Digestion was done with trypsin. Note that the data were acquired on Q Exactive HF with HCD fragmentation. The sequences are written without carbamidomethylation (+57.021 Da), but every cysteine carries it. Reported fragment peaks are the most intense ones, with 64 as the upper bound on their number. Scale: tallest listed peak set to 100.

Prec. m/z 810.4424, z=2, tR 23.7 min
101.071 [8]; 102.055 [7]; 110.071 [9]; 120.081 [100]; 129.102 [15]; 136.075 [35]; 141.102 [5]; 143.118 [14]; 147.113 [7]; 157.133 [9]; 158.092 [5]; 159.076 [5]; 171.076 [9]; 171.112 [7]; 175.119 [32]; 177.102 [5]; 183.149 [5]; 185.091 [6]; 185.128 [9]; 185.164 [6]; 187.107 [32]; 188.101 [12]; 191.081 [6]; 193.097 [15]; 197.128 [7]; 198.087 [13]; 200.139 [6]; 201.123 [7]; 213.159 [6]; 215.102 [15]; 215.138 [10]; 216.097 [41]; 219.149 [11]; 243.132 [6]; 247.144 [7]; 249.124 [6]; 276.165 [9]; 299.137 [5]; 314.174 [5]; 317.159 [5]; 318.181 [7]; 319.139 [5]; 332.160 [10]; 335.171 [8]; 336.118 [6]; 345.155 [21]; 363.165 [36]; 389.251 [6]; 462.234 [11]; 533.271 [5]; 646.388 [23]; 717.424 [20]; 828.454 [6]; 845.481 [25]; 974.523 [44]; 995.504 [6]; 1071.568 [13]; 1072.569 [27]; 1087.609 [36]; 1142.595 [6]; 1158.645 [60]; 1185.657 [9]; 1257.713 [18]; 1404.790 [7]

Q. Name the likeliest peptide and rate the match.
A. NTFVALEQAGSLLTR (confidence 99%)

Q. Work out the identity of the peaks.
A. 175.12 is y1 | 276.17 is y2 | 389.25 is y3 | 646.39 is y6 | 717.42 is y7 | 845.48 is y8 | 974.52 is y9 | 1087.61 is y10 | 1158.65 is y11 | 1257.71 is y12 | 1404.79 is y13 | 216.10 is b2 | 363.17 is b3 | 462.23 is b4 | 533.27 is b5 | 158.09 is y1-NH3 | 828.45 is y8-NH3 | 198.09 is b2-H2O | 345.16 is b3-H2O | 188.10 is a2 | 335.17 is a3 | 143.12 is internal VA-CO | 157.13 is internal AL-CO | 171.11 is internal VA | 185.13 is internal AL | 197.13 is internal LT-H2O | 201.12 is internal SL | 215.14 is internal LT | 219.15 is internal FV-CO | 243.13 is internal LE | 247.14 is internal FV | 249.12 is internal TF | 318.18 is internal FVA | 101.07 is Q immonium | 102.06 is E immonium | 120.08 is F immonium

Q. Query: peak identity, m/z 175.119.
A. Peak at m/z 175.119, assigned y1: the last residue (R), charge 1+.

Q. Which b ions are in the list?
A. b2, b3, b4 and b5.